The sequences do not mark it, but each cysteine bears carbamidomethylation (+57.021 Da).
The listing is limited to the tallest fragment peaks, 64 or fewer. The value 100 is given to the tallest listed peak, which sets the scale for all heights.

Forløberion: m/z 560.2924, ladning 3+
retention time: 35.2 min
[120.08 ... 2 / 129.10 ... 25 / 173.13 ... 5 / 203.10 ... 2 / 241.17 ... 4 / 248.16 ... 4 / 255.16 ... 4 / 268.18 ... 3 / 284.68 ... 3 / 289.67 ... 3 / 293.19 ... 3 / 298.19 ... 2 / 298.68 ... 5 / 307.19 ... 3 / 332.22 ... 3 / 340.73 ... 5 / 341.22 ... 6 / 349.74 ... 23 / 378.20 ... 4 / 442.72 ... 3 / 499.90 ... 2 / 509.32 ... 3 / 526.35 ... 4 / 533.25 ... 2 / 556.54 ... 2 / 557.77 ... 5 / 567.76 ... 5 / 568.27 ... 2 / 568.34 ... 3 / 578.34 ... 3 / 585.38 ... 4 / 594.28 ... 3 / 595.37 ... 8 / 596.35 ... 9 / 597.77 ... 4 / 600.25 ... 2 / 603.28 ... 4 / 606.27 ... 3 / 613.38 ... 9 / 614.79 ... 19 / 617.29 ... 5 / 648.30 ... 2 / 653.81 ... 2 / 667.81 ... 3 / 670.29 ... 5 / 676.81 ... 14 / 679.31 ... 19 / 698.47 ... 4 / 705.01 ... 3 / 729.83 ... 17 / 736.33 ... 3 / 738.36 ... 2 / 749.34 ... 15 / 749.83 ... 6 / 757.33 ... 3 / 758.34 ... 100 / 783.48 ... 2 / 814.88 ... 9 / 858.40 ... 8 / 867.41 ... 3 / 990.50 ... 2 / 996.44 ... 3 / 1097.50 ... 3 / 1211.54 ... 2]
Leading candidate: KAAFGKADDDDVVVKT
P(correct): 60%
Precursor neutral mass: 1677.855 Da
What each peak is:
y2 248.16
b11^2+ 567.76
b12^2+ 617.29
immonium F 120.08

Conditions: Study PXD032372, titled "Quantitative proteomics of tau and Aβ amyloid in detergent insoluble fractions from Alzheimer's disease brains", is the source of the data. Taxonomy: Homo sapiens. Sample details: material: frontal cortex; clinical group: Alzheimer's disease. Digestion of the proteins employed Lys-N. Fragmentation was carried out by HCD, with Orbitrap Eclipse as the instrument.